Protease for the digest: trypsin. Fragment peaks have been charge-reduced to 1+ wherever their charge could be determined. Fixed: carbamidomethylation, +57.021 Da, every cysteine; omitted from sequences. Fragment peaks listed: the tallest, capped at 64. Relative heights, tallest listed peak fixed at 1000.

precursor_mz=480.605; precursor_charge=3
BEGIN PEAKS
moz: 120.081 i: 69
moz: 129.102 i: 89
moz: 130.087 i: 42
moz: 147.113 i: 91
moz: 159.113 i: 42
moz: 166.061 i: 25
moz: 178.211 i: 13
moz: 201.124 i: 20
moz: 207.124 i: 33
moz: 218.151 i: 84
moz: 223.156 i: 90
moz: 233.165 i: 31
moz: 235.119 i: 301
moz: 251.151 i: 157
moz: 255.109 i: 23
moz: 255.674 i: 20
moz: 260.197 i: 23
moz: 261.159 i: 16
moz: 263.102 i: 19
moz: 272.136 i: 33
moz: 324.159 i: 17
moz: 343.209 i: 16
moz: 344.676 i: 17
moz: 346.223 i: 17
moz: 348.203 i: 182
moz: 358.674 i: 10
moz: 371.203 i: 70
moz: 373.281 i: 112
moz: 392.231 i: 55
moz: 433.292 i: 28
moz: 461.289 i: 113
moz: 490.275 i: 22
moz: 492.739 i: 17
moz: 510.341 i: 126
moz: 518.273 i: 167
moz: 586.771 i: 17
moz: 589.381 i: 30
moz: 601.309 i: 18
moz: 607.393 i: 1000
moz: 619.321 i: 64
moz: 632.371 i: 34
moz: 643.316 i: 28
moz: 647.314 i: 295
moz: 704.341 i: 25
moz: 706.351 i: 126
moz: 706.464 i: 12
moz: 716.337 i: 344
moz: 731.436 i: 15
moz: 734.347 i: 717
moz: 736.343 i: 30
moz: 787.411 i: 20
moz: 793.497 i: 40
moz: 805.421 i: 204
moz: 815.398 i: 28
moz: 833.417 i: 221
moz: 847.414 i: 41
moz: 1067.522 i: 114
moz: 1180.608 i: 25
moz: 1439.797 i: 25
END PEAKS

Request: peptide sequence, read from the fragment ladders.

With m/z 480.605 and charge 3+, the precursor has a neutral mass of 1438.793 Da.

The y-ion series, read from the C-terminus, with a start of 19.018 (water plus a proton):
y1 147.113: +128.095 = K
y2 260.197: +113.084 = L/I
y3 373.281: +113.084 = L/I
y4 510.341: +137.060 = H
y5 607.393: +97.052 = P
y6 706.464: +99.071 = V
y7 793.497: +87.033 = S
MH+ - last y ion: 646.30 = an unresolved gap

Stepping through the b ions from the N-terminus, beginning from a proton (1.007):
b2 272.136: +271.129 = a gap consistent with D + R
b3 371.203: +99.067 = V
b4 518.273: +147.070 = F
b5 647.314: +129.041 = E
b6 734.347: +87.033 = S
b7 833.417: +99.070 = V
b9 1067.522: +234.105 = a gap consistent with A + Y, or F + S, or H + P
b10 1180.608: +113.086 = L/I
From the end of the b ladder to the whole peptide (MH+, less water): 241.18 = a gap consistent with K + L/I

Result: [271.129 Da]VFESVPHLLK, incomplete where a mass is shown. I and L are not distinguished.

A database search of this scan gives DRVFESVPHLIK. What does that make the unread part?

- DR: calculated 271.128, observed 271.129
Total: 1438.793 Da calculated, 1438.793 Da from the precursor.

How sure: confident
Fragment matches: 120.081: F immonium, 129.102: y1-18, 130.087: y1-17, 147.113: y1, 207.124: int PH-28, 223.156: int HL-28, 235.119: int PH, 251.151: int HL, 255.109: b2-17, 255.674: y4^2, 260.197: y2, 272.136: b2, 324.159: b5^2, 343.209: a3, 348.203: int PHL, 358.674: b6-18^2, 371.203: b3, 373.281: y3, 461.289: int PHLI, 490.275: a4, 510.341: y4, 518.273: b4, 607.393: y5, 619.321: a5, 647.314: b5, 706.351: a6, 706.464: y6, 716.337: b6-18, 734.347: b6, 793.497: y7, 805.421: a7, 833.417: b7, 1067.522: b9, 1180.608: b10, 1439.797: p